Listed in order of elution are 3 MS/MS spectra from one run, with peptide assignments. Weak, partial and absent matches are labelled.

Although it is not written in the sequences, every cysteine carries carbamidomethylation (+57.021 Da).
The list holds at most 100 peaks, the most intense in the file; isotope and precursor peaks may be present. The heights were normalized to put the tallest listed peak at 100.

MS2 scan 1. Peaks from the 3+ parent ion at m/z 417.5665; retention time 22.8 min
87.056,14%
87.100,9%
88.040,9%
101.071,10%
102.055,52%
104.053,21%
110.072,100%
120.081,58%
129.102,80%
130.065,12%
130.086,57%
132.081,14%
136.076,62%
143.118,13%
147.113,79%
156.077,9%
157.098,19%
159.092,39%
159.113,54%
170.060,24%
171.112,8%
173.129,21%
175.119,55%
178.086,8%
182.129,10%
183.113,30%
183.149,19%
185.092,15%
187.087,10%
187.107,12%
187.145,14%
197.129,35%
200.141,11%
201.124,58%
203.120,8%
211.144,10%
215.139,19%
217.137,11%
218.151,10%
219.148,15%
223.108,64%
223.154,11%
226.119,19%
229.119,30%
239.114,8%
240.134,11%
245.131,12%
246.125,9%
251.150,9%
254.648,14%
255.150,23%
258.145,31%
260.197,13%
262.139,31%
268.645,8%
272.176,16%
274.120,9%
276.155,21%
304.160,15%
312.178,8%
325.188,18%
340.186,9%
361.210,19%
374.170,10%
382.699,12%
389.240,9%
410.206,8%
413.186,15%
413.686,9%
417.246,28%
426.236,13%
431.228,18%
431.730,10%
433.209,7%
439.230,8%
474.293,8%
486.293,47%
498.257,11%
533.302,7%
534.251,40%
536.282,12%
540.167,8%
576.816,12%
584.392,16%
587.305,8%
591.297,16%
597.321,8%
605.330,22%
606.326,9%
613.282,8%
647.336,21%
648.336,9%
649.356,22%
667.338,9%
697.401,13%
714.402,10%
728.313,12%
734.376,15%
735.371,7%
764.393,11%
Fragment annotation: imm. H (110.072), y1-18 (129.102), y1 (147.113), y1-17 (130.086), imm. E (102.055), y4 (486.293), y2-18 (258.145), y2 (276.155), a2 (157.098), b8^2 (431.228), b2 (185.092), y7^2 (426.236), b5 (536.282), y10^2 (576.816), b7^2 (382.699), b7 (764.393), b8^2 13C (431.730), y6 (714.402), y3 (389.240), internal EPI (340.186), y5-18 (597.321), internal SLTH (439.230), b5^2 (268.645), y9^2 (533.302)
Peptide candidates:
* PSLTHVEPIEK selected as M+1: 99%

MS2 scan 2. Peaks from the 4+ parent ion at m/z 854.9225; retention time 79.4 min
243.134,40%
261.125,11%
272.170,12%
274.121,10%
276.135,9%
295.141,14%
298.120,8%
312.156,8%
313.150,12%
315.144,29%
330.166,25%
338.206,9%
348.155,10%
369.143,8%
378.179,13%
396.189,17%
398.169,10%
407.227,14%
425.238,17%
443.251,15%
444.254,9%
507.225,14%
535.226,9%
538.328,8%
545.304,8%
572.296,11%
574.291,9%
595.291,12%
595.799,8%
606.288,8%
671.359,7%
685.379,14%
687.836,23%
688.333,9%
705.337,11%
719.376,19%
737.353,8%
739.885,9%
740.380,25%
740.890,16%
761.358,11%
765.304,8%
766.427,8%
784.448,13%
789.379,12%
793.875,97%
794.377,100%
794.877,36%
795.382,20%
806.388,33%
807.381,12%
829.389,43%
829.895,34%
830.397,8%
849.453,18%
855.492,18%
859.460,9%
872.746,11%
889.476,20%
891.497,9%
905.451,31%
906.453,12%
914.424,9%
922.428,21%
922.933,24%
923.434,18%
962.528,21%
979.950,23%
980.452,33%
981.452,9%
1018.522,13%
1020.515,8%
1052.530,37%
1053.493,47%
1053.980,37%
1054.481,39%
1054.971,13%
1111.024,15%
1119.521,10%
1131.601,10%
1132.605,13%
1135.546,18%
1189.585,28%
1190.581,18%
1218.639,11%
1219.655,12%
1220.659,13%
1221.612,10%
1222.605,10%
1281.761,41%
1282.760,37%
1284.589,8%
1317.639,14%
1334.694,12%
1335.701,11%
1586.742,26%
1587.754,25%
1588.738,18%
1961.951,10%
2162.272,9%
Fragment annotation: y14^2 13C (794.377), y14^2 (793.875), y18^2 (1053.493), y15^2 (829.389), b2 (243.134), y9 (1052.530), y14^2 13C2 (794.877), y15^2 13C (829.895), y17^2 13C (980.452), y7 (806.388), y8 (905.451), y10 (1189.585), y14 (1586.742), y14 13C (1587.754), internal SIE (330.166), y16^2 13C (922.933), y12^2 (687.836), y17^2 (979.950), y16^2 (922.428), y14^2 13C3 (795.382), y10 13C (1190.581), y16^2 13C2 (923.434), b4-18 (425.238), b4 (443.251), y11 (1317.639), b6 (685.379), internal PNT-18 (295.141), b7 (784.448), y10^2 (595.291), internal PNT (313.150), y2 (272.170), y8 13C (906.453), y6 (705.337), internal PDGQ (398.169), b4 13C (444.254), internal PDGQH (535.226), y12^2 13C (688.333), b3-18 (338.206), y5 (545.304), b7-18 (766.427), y15^2 13C2 (830.397), b5-18 (538.328), internal SIE-18 (312.156)
Peptide candidates:
* EIISIEVPNTTLFDWAPDGQHFVTCTTAPR selected as M+1: 85%
* EIISIEVPN[+0.9840]TTLFDWAPDGQHFVTCTTAPR: 15%

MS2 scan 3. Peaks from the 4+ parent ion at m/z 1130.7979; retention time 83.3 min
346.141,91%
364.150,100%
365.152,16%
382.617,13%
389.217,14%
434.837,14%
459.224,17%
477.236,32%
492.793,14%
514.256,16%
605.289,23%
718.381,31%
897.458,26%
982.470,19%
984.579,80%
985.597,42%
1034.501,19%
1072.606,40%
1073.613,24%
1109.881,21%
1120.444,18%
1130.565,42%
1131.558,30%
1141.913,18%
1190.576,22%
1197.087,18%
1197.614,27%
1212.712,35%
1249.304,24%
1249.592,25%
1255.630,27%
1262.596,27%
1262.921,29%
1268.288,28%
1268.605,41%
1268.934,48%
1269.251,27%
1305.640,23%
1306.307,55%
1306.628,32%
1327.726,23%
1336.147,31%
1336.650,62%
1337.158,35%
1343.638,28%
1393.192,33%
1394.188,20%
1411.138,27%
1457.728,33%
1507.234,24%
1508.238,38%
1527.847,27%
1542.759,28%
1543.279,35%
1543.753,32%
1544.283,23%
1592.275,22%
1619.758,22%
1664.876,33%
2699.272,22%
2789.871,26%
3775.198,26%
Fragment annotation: b3 (364.150), b3-18 (346.141), y9 (984.579), y23^2 13C (1336.650), y11 (1212.712), y23^2 13C2 (1337.158), y15 (1664.876), b4 (477.236), y23^2 (1336.147), b6 (718.381), y27^2 (1542.759), y14 (1527.847), y26^2 (1507.234), y35^3 (1305.640), y12 (1327.726), b5 (605.289), y21^2 (1197.087), b4-18 (459.224), b3 13C (365.152), y9^2 (492.793), internal FLQ (389.217)
Peptide candidates:
* DTFLQLGCGNSELATQLYDNGFHCIHSIDVEPSVIATQIR selected as M+1: 50%
* DTFLQLGCGN[+0.9840]SELATQLYDNGFHCIHSIDVEPSVIATQIR: 30%
* DTFLQLGCGNSELATQLYDN[+0.9840]GFHCIHSIDVEPSVIATQIR: 10%

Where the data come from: The runs appear to be proteomic (1 µg total) injections of what may be sand samples, possibly extracted with acetic acid. They fall into two groups (e1 and e2) with three runs each. For digestion, trypsin was used. These are HCD spectra.